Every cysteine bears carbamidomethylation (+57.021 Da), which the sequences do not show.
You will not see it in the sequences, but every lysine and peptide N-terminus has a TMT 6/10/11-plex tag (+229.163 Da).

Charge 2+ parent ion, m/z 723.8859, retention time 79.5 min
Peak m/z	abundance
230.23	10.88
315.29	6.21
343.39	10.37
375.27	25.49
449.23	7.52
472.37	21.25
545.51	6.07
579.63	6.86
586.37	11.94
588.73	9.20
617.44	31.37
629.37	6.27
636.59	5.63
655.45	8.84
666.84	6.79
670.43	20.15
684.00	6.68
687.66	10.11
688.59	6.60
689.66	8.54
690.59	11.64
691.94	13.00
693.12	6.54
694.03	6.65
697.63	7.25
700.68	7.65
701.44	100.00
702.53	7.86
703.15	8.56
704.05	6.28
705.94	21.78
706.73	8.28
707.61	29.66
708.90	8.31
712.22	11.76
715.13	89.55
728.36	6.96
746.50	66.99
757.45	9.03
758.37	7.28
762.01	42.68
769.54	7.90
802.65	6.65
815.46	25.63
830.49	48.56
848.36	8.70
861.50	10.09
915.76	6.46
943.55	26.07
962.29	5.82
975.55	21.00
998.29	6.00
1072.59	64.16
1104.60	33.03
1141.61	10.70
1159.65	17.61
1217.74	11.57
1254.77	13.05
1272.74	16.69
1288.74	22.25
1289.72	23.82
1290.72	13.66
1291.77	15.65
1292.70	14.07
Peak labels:
ion	m/z
a1+	315.29
b1+	343.39
y3+	375.27
b2+	472.37
b3+	586.37
y5+	617.44
b4+	701.44
b4+ isotope	702.53
precursor-H2O++	715.13
y6-H2O+	728.36
y6+	746.50
b5+	830.49
y7+	861.50
b6+	943.55
y8+	975.55
b7+	1072.59
y9+	1104.60
b8-H2O+	1141.61
b8+	1159.65
b9-H2O+	1254.77
b9+	1272.74
Suggested sequence: LENDQ[Deamidated]IESLR - confident, 99%
Calculated mass: 1445.7565 Da | Precursor error: +0.5 ppm | Intensity explained: 56% | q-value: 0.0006 | Protein match: Methionine--tRNA ligase, cytoplasmic (MARS1, P56192) | Precursor neutral mass: 1445.757 Da

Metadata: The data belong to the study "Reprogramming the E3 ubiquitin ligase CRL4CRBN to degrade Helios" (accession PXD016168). The sample material stems from Homo sapiens. The enzyme used for digestion was trypsin. The mass spectrometer used was Orbitrap Fusion Lumos, with CID as the fragmentation method. The fragment scans are low resolution (about ±0.5 m/z).